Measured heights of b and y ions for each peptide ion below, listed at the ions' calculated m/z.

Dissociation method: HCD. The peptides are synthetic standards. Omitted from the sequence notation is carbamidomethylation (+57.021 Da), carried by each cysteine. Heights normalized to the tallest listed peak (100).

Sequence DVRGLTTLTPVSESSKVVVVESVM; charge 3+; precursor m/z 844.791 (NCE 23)
150.058 18 y1+
249.127 18 y2+
336.159 12 y3+
465.201 12 y4+
479.272 12 b9++
564.270 12 y5+
762.407 12 y7+
856.489 12 b8+
885.983 18 b17++
935.518 53 b18++
957.536 29 b9+
985.052 100 b19++
1034.586 41 b20++
1099.107 18 b21++
1142.623 24 b22++

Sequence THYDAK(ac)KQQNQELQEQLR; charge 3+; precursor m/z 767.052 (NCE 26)
239.114 45 b2+
402.177 10 b3+
517.204 4 b4+
545.304 5 y4+
628.805 3 b10++
673.363 5 y5+
692.834 4 b11++
757.355 10 b12++
758.347 15 b6+
771.405 11 y12++
786.447 17 y6+
856.458 4 y13++
891.977 11 y14++
915.489 15 y7+
949.490 31 y15++
1031.022 100 y16++
1043.548 4 y8+
1157.591 4 y9+
1285.650 3 y10+

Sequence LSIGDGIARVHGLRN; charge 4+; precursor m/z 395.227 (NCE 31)
201.123 9 b2+
364.884 2 y10+++
403.227 2 y11+++
422.234 3 y12+++
459.267 5 y4+
459.928 2 y13+++
461.770 13 y8++
518.312 3 y9++
546.823 36 y10++
596.326 3 y5+
604.336 12 y11++
632.847 100 y12++
689.389 1 y13++
695.395 1 y6+

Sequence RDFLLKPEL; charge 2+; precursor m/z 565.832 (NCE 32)
132.102 1 y1+
261.145 5 y2+
272.135 4 b2+
358.197 52 y3+
419.204 3 b3+
435.763 12 b7++
486.292 10 y4+
500.285 9 b8++
532.288 9 b4+
645.372 29 b5+
773.467 100 b6+

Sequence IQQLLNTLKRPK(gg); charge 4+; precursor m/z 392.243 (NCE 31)
242.150 83 b2+
261.156 7 y1+
321.706 9 y4++
358.208 41 y2+
370.208 57 b3+
378.248 21 y5++
428.772 40 y6++
435.938 4 b11+++
442.273 6 y10+++
483.293 26 b4+
485.793 69 y7++
514.310 85 y3+
542.335 86 y8++
598.877 50 y9++
642.405 100 y4+
653.404 10 b11++
755.489 38 y5+
856.536 27 y6+
970.579 14 y7+
1083.663 3 y8+

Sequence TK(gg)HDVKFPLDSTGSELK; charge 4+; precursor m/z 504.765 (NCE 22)
147.113 3 y1+
161.089 2 b3+++
238.639 1 y4++
241.130 1 b3++
260.197 13 y2+
267.150 6 y5++
298.643 2 b4++
317.674 15 y6++
344.193 3 b2+
348.177 2 b5++
356.526 6 b8+++
361.190 14 y7++
389.239 3 y3+
394.221 10 b9+++
412.225 2 b6++
418.703 2 y8++
432.563 47 b10+++
461.574 25 b11+++
475.245 1 y9++
476.271 13 y4+
481.252 2 b3+
485.759 4 b7++
495.256 8 b12+++
514.263 2 b13+++
533.293 100 y5+
534.285 29 b8++
543.274 1 b14+++
558.290 5 y15+++
586.288 1 b15+++
590.827 19 b9++
596.279 7 b4+
634.341 34 y6+
648.341 48 b10++
661.354 2 y12++
691.857 30 b11++
695.347 2 b5+
710.888 1 y13++
721.373 25 y7+
742.381 4 b12++
768.401 2 y14++
770.891 2 b13++
814.407 2 b14++
836.400 19 y8+
878.929 3 b15++
970.510 1 b7+

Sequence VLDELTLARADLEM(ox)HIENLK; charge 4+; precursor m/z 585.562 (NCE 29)
147.113 8 y1+
213.160 22 b2+
260.197 4 y2+
328.187 5 b3+
374.240 3 y3+
377.216 4 y6++
450.734 9 y7++
457.229 1 b4+
503.282 6 y4+
556.963 3 y14+++
571.797 10 y9++
590.645 7 y15+++
616.366 7 y5+
628.340 19 y16+++
671.361 14 b6+
709.697 100 y18+++
720.391 1 b13++
742.880 2 y12++
747.391 28 y19+++
753.425 7 y6+
778.398 10 y13++
834.941 11 y14++
885.464 32 y15++
900.461 2 y7+
942.006 16 y16++
1006.528 4 y17++
1064.041 3 y18++

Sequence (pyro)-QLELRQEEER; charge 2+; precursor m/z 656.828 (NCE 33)
175.119 80 y1+
225.123 22 b2+
304.162 100 y2+
354.166 25 b3+
423.707 7 y6++
433.204 26 y3+
467.250 6 b4+
480.249 80 y7++
562.247 15 y4+
623.351 17 b5+
690.305 43 y5+
751.410 5 b6+
880.452 31 b7+
1009.495 73 b8+
1138.537 40 b9+